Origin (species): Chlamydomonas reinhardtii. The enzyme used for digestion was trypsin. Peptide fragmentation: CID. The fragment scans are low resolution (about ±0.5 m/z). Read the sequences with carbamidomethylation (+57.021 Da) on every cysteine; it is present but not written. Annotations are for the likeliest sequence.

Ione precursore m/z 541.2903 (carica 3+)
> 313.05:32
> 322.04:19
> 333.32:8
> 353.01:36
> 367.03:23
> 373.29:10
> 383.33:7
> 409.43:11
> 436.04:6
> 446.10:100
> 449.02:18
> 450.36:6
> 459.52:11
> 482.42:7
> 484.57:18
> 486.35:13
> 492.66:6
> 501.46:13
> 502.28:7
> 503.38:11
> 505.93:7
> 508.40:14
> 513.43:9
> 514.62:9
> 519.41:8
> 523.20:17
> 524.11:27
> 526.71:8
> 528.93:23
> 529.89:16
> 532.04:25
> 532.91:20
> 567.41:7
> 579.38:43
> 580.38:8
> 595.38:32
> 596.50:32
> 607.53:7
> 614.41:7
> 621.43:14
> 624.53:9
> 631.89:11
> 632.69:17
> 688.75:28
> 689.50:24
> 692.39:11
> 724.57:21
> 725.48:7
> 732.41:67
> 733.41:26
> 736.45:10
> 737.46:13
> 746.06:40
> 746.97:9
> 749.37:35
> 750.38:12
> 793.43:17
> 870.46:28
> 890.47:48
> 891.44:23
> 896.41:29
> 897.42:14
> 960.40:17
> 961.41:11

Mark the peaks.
[(409.43, "y3"), (508.40, "y4"), (621.43, "y5"), (736.45, "y6"), (793.43, "y7"), (890.47, "y8"), (446.10, "y8^2+"), (514.62, "y9^2+"), (482.42, "b4"), (595.38, "b5"), (732.41, "b6"), (501.46, "b9^2+"), (607.53, "b11^2+"), (688.75, "b12^2+"), (724.57, "b13^2+"), (567.41, "a5"), (733.41, "b6 isotope"), (891.44, "y8 isotope")]

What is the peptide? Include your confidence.
* NRPNLHPGDLVYAR (almost certain)